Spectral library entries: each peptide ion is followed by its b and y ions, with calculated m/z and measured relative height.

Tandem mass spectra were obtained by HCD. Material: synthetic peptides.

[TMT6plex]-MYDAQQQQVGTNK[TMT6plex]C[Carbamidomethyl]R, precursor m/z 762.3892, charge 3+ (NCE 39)
<peaks>
175.119|0.46 = y(1)
335.150|0.07 = y(2)
346.707|0.05 = y(3)^2
361.211|0.29 = b(1)
482.763|0.08 = y(6)^2
524.274|0.15 = b(2)
532.298|0.07 = y(7)^2
639.301|1.00 = b(3)
710.338|0.47 = b(4)
724.385|0.06 = y(10)^2
788.415|0.05 = y(11)^2
806.450|0.07 = y(4)
823.933|0.26 = y(12)^2
838.397|0.41 = b(5)
964.520|0.28 = y(6)
966.455|0.20 = b(6)
1056.024|0.07 = b(14)^2
1063.588|0.17 = y(7)
1094.514|0.07 = b(7)
1191.647|0.06 = y(8)
1222.572|0.05 = b(8)
</peaks>

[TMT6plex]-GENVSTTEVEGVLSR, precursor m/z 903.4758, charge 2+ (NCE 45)
<peaks>
175.119|0.66 = y(1)
262.151|0.14 = y(2)
287.192|0.37 = b(1)
375.235|0.10 = y(3)
416.234|0.61 = b(2)
474.303|0.05 = y(4)
530.277|1.00 = b(3)
629.346|0.46 = b(4)
660.367|0.05 = y(6)
716.378|0.29 = b(5)
759.436|0.12 = y(7)
817.425|0.14 = b(6)
888.479|0.03 = y(8)
918.473|0.09 = b(7)
989.526|0.03 = y(9)
1047.516|0.21 = b(8)
1090.574|0.03 = y(10)
1146.584|0.03 = b(9)
1177.606|0.04 = y(11)
1276.674|0.01 = y(12)
</peaks>

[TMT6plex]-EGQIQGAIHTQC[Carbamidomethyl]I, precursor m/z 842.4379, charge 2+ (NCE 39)
<peaks>
132.102|0.01 = y(1)
292.133|0.23 = y(2)
359.213|0.14 = b(1)
416.234|0.08 = b(2)
420.191|0.02 = y(3)
521.239|0.01 = y(4)
544.293|0.55 = b(3)
582.322|0.16 = b(9)^2
632.846|0.12 = b(10)^2
657.377|0.32 = b(4)
658.298|0.09 = y(5)
696.875|0.04 = b(11)^2
771.382|0.01 = y(6)
776.891|0.02 = b(12)^2
785.435|0.23 = b(5)
842.457|0.49 = b(6)
899.440|0.01 = y(8)
913.494|1.00 = b(7)
1026.578|0.49 = b(8)
1163.637|0.03 = b(9)
</peaks>

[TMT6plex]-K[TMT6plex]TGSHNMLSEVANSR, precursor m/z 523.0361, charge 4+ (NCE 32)
<peaks>
175.119|0.04 = y(1)
262.151|0.01 = y(2)
323.868|0.08 = b(5)^3
361.882|1.00 = b(6)^3
376.194|0.04 = y(3)
405.562|0.26 = b(7)^3
416.768|0.03 = b(4)^2
443.257|0.05 = b(8)^3
447.231|0.16 = y(4)
472.267|0.04 = b(9)^3
485.298|0.30 = b(5)^2
515.282|0.05 = b(10)^3
542.319|0.27 = b(6)^2
546.299|0.16 = y(5)
607.839|0.15 = b(7)^2
664.381|0.05 = b(8)^2
675.342|0.13 = y(6)
707.897|0.02 = b(9)^2
762.374|0.45 = y(7)
772.419|0.04 = b(10)^2
875.458|0.17 = y(8)
1006.499|0.03 = y(9)
</peaks>

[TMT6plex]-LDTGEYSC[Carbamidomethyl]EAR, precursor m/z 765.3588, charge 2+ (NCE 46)
<peaks>
175.119|1.00 = y(1)
246.156|0.82 = y(2)
343.254|0.31 = b(1)
375.199|0.07 = y(3)
458.281|0.77 = b(2)
535.229|0.06 = y(4)
559.329|0.17 = b(3)
616.350|0.39 = b(4)
622.261|0.11 = y(5)
745.393|0.83 = b(5)
785.325|0.16 = y(6)
908.456|0.13 = b(6)
971.389|0.08 = y(8)
995.488|0.04 = b(7)
1072.436|0.20 = y(9)
1187.463|0.04 = y(10)
</peaks>

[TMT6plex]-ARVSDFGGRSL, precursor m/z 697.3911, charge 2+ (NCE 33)
<peaks>
219.134|0.01 = y(2)
301.207|0.01 = b(1)
379.722|0.04 = b(5)^2
457.308|0.05 = b(2)
489.278|0.01 = y(5)
547.291|0.01 = y(10)^2
588.328|0.30 = b(9)^2
631.844|0.11 = b(10)^2
636.346|1.00 = y(6)
643.409|0.01 = b(4)
751.373|0.01 = y(7)
758.436|0.88 = b(5)
838.405|0.01 = y(8)
937.474|0.04 = y(9)
</peaks>

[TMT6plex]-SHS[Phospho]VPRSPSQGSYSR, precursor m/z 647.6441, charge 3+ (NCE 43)
<peaks>
175.119|1.00 = y(1)
227.634|0.05 = b(2)^2
262.151|0.18 = y(2)
317.202|0.40 = b(1)
425.214|0.12 = y(3)
441.209|0.09 = y(8)^2
454.261|0.21 = b(2)
569.268|0.23 = y(5)
611.302|0.43 = y(11)^2
660.836|0.19 = y(12)^2
697.326|0.18 = y(6)
784.358|0.31 = y(7)
817.381|0.10 = b(5)
881.411|0.62 = y(8)
968.443|0.42 = y(9)
</peaks>

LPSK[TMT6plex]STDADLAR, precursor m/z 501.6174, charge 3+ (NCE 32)
<peaks>
175.119|0.14 = y(1)
211.144|0.05 = b(2)
246.156|0.02 = y(2)
328.221|0.03 = b(4)^2
359.240|0.19 = y(3)
474.267|0.08 = y(4)
545.304|0.28 = y(5)
572.806|0.03 = b(9)^2
603.338|0.24 = y(9)^2
646.854|1.00 = y(10)^2
660.331|0.36 = y(6)
695.380|0.71 = y(11)^2
761.379|0.15 = y(7)
848.411|0.26 = y(8)
</peaks>

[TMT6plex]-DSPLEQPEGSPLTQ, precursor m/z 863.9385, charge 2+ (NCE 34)
<peaks>
147.076|0.26 = y(1)
248.124|0.73 = y(2)
345.197|0.21 = b(1)
361.208|0.03 = y(3)
432.229|0.23 = b(2)
458.261|0.53 = y(4)
529.282|0.03 = b(3)
545.293|0.04 = y(5)
642.366|0.30 = b(4)
771.409|0.65 = b(5)
828.410|0.13 = y(8)
899.467|1.00 = b(6)
996.520|0.02 = b(7)
1125.562|0.13 = b(8)
1182.584|0.10 = b(9)
1269.616|0.22 = b(10)
</peaks>

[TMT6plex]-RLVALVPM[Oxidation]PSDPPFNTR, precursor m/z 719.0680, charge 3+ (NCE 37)
<peaks>
175.119|0.03 = y(1)
317.669|0.01 = y(5)^2
335.234|0.05 = b(4)^2
366.195|0.06 = y(6)^2
386.271|0.02 = b(1)
391.776|0.18 = b(5)^2
441.310|0.23 = b(6)^2
489.837|0.12 = b(7)^2
515.751|0.03 = y(9)^2
537.278|0.01 = y(4)
563.354|0.06 = b(8)^2
634.331|0.05 = y(5)
637.795|0.01 = y(11)^2
669.461|0.06 = b(4)
712.910|0.03 = b(11)^2
731.383|1.00 = y(6)
782.545|0.21 = b(5)
846.410|0.02 = y(7)
881.613|0.21 = b(6)
933.442|0.01 = y(8)
1030.495|0.10 = y(9)
</peaks>

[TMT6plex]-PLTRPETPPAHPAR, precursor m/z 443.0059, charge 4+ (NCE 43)
<peaks>
172.108|0.09 = y(3)^2
175.119|0.70 = y(1)
240.638|0.06 = y(4)^2
246.156|0.17 = y(2)
324.682|0.02 = y(6)^2
343.209|1.00 = y(3)
349.232|0.07 = b(4)^2
373.209|0.02 = y(7)^2
397.758|0.01 = b(5)^2
440.307|0.10 = b(2)
462.279|0.46 = b(6)^2
480.268|0.11 = y(4)
512.803|0.45 = b(7)^2
541.355|0.04 = b(3)
551.305|0.09 = y(5)
561.329|0.08 = b(8)^2
609.856|0.18 = b(9)^2
645.374|0.07 = b(10)^2
648.358|0.10 = y(6)
745.410|0.03 = y(7)
923.551|0.02 = b(6)
1024.599|0.01 = b(7)
</peaks>

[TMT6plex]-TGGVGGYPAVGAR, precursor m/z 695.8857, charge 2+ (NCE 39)
<peaks>
175.119|0.60 = y(1)
246.156|0.05 = y(2)
303.178|0.13 = y(3)
331.218|0.32 = b(1)
388.239|0.19 = b(2)
402.246|0.08 = y(4)
445.261|0.30 = b(3)
473.283|0.05 = y(5)
544.329|0.20 = b(4)
570.336|0.33 = y(6)
601.351|0.11 = b(5)
658.372|0.67 = b(6)
733.399|0.08 = y(7)
790.421|0.10 = y(8)
821.435|1.00 = b(7)
847.442|0.36 = y(9)
918.488|0.05 = b(8)
946.510|0.10 = y(10)
989.525|0.32 = b(9)
1003.532|0.16 = y(11)
1060.553|0.51 = y(12)
1088.594|0.08 = b(10)
1145.615|0.09 = b(11)
1216.652|0.17 = b(12)
</peaks>